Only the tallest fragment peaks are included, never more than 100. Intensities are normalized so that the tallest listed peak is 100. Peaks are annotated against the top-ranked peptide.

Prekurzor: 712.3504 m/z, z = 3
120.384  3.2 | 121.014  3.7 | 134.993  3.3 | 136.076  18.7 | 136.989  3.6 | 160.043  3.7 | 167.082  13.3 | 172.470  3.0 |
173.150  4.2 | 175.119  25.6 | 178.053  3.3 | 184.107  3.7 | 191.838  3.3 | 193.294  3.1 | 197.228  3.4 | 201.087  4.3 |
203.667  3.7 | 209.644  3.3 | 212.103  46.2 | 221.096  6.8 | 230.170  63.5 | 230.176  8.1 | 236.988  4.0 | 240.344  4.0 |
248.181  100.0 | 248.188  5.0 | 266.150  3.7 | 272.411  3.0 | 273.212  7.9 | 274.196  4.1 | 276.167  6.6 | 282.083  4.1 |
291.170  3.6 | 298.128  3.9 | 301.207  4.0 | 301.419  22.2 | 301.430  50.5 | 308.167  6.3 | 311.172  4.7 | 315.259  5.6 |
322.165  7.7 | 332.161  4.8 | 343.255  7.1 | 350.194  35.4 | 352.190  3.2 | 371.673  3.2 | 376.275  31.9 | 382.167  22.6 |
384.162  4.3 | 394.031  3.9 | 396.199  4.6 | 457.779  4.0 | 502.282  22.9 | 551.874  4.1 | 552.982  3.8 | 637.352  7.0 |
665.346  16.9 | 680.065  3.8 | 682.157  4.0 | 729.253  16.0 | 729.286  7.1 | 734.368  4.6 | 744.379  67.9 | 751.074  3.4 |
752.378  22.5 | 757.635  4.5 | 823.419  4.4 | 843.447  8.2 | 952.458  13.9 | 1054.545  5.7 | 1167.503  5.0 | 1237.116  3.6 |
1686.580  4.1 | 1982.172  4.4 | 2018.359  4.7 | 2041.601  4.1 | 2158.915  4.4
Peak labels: 175.119 [y1]; 276.167 [y2]; 744.379 [y6]; 843.447 [y7]; 1054.545 [y9]; 301.207 [b1]; 502.282 [b3]; 665.346 [b4]; 752.378 [b5]; 823.419 [b6]; 952.458 [b7]; 396.199 [y3-NH3]; 734.368 [b5-H2O]; 273.212 [a1]; 637.352 [a4]; 311.172 [PNV internal]; 332.161 [PYA internal]; 136.076 [Imm-Y]; 230.170 [whole tag]
Plausible peptides:
1. (+229.16)-ANSYSAEEPNVPYAHTR - 0.99
Modified residues: a TMT 6/10/11-plex tag on the N-terminus | Molecular formula: C90[13C]4H140N25[15N]O31 | Theoretical neutral mass: 2134.0282 Da | Bond coverage: 11 of 16 | From protein: Transient receptor potential cation channel subfamily M member 3 (Trpm3, J9SQF3) | Protein positions: 1660-1676 | Organism: Mus musculus | Order not fixed by the main ion series: N2-S3, P9-N10, P12-H15

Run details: organism=Mus musculus. Sample conditions: run type: fraction series; material: hippocampus; time: 12 months of age; extract: RIPA-insoluble fraction (8 M urea, 2% SDS); tmt mix: wild type and N40K transgenic; fraction: 25. Protein cleavage by trypsin. Spectra were recorded on Q Exactive HF using HCD fragmentation.